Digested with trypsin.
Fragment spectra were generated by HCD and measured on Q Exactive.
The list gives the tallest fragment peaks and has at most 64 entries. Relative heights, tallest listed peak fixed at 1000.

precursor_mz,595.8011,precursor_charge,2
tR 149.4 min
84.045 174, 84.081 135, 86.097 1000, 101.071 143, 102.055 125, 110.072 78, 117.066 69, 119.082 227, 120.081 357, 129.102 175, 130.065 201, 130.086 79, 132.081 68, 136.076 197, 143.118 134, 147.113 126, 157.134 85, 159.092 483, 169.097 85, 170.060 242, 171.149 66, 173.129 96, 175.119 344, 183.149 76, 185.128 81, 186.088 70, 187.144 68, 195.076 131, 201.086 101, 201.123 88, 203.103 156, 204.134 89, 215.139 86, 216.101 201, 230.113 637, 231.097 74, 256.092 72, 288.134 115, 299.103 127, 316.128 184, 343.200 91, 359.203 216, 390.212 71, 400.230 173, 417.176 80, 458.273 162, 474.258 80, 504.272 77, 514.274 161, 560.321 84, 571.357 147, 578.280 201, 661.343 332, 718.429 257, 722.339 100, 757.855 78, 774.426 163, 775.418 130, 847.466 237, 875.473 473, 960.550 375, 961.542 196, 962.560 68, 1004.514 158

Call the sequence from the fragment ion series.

Precursor record: m/z 595.8011 | charge 2+ | neutral mass 1189.588 Da.

y ladder as read from the C-terminus, with water plus a proton (19.018) as the base:
y1 175.119: +156.101 = R
y3 400.230: +225.111 = maybe P + Q; order not shown
y4 514.274: +114.044 = N
y5 661.343: +147.069 = F
y6 774.426: +113.083 = L/I
y7 875.473: +101.047 = T
y8 1004.514: +129.041 = E
Gap from the last y ion to MH+: 186.08 = W

b-ion ladder, read starting at the N-terminus, from a single proton (1.007):
b2 316.128: +315.121 = maybe E + W; order not shown
b3 417.176: +101.048 = T

Result: WETLFN[225.111]R, incomplete where a mass is shown. Mass does not tell L from I, so L stands for either.

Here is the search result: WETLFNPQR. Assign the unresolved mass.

The gap of 225.111 is PQ, calculated 225.111.
Total: 1189.588 Da calculated, 1189.588 Da from the precursor.

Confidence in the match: confident
Labelled peaks: 86.097 -> immonium L/I; 159.092 -> immonium W; 875.473 -> y7; 120.081 -> immonium F; 175.119 -> y1; 661.343 -> y5; 316.128 -> b2; 84.045 -> immonium E-H2O; 400.230 -> y3; 774.426 -> y6; 514.274 -> y4; 1004.514 -> y8; 101.071 -> immonium Q; 102.055 -> immonium E; 288.134 -> a2; 417.176 -> b3
Probably mixed in: TQLEFIVPSR (2+, m/z 595.33): 230.113 -> b2; 343.200 -> b3; 359.203 -> y3; 458.273 -> y4; 571.357 -> y5; 718.429 -> y6; 847.466 -> y7; 960.550 -> y8